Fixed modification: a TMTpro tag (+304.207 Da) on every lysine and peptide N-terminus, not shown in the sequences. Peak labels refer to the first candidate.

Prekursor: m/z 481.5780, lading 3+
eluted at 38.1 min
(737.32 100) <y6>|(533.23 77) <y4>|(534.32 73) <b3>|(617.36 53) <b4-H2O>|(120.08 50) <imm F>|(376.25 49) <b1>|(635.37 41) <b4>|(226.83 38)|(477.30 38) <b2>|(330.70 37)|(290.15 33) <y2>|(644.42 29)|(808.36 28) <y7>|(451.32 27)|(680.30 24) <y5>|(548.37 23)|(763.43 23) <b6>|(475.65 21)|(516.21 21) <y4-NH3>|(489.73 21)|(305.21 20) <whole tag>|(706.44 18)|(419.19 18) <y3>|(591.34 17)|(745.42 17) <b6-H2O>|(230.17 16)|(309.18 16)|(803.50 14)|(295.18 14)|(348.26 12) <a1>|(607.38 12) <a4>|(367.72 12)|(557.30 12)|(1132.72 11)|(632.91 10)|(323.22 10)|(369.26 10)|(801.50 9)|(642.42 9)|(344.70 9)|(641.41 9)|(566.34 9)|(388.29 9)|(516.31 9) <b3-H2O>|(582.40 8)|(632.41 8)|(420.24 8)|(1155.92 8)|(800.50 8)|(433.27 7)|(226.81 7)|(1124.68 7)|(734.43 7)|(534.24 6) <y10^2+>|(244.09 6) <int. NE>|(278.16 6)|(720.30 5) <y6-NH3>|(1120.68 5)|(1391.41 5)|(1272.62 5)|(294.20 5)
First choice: ATGTAGFNEDR (0.99)
Theoretical neutral mass: 1441.7122 Da
Error: -0.0 ppm
Backbone bonds with an ion: 9 of 10
Protein match: Hypothetical abductin-like protein (Bd0834, Q6MPL5)
Position in protein: 532-542
Species: Bdellovibrio bacteriovorus
Measured neutral mass: 1441.712 Da

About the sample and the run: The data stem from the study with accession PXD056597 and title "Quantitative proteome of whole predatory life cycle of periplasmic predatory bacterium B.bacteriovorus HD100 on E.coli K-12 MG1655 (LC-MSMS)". The sample analysed here came from Bdellovibrio bacteriovorus HD100. Sample conditions: strain: HD100 and K-12 MG1655; material: cell pellet; genotype: wild type; medium: Ca/HEPES buffer. Digestion: trypsin. What were the spectra measured on? Orbitrap Fusion Lumos.